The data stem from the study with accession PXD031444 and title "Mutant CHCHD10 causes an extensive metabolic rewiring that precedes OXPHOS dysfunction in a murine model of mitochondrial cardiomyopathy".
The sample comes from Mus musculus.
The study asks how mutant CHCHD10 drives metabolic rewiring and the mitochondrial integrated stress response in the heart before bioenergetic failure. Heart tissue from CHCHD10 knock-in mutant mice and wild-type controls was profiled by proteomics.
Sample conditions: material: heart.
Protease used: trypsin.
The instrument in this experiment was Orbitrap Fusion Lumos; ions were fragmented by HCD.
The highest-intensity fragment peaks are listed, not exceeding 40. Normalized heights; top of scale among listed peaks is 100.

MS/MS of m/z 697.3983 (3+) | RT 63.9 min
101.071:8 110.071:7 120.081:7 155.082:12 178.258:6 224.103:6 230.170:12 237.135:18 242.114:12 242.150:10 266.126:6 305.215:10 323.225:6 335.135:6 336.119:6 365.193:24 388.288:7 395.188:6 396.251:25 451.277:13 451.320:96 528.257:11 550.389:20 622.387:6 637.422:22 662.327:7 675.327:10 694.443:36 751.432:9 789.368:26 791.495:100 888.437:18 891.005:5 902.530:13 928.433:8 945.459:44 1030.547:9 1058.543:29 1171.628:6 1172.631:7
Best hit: VHQYFNVGLIQPGSVK[TMTpro] [0.99]
Chemical formula: C91[13C]7H153N23[15N]2O25
Calculated monoisotopic mass: 2089.1645 Da
Precursor error: +4.1 ppm
Intensity explained: 90%
Bonds covered: 14 of 15
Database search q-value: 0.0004
Precursor neutral mass: 2089.173 Da
Stretches of unproven order: V1-H2
Labelled peaks:
  451.320 y1
  550.389 y2
  637.422 y3
  694.443 y4
  791.495 y5
  396.251 y5²⁺
  237.135 b2
  365.193 b3
  528.257 b4
  675.327 b5
  789.368 b6
  395.188 b6²⁺
  888.437 b7
  945.459 b8
  1058.543 b9
  1171.628 b10
  902.530 y6-NH3
  451.277 y6-H2O²⁺
  928.433 b8-NH3
  1030.547 a9
  155.082 internal PG
  224.103 internal PGS-H2O
  242.114 internal PGS
  242.150 internal IQ
  266.126 internal HQ
  101.071 immonium Q
  110.071 immonium H
  120.081 immonium F
  305.215 intact tag
  1172.631 b10 13C